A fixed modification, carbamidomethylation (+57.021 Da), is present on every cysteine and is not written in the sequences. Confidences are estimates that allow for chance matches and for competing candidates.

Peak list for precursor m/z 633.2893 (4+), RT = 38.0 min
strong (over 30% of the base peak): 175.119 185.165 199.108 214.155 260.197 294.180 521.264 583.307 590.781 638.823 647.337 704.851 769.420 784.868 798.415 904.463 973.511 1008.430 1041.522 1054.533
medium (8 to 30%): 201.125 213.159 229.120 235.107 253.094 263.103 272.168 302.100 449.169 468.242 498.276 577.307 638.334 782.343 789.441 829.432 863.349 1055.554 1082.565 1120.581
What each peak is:
175.119: y1
583.307: y9++
647.337: y10++
704.851: y11++
784.868: y12++
229.120: b2
863.349: b8
638.334: y10-H2O++
638.823: y10-NH3++
201.125: a2
302.100: internal DAD
449.169: internal DFDA
Candidate: IDFDADADVCDQPTLEEHQRR
Reliability: 0.90
PTMs: only the fixed ones
Molecular formula: C104H160N32O40S
Calculated monoisotopic mass: 2529.1190 Da
Error: +3.6 ppm
Matched intensity: 37%
Backbone bonds with an ion: 7 of 20
Observed mass: 2529.128 Da

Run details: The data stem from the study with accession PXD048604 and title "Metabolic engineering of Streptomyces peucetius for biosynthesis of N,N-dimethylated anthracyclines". The biological material was derived from Streptomyces peucetius subsp. caesius. Proteins were proteolysed with trypsin. Fragmentation was carried out by HCD, with Q Exactive HF as the instrument.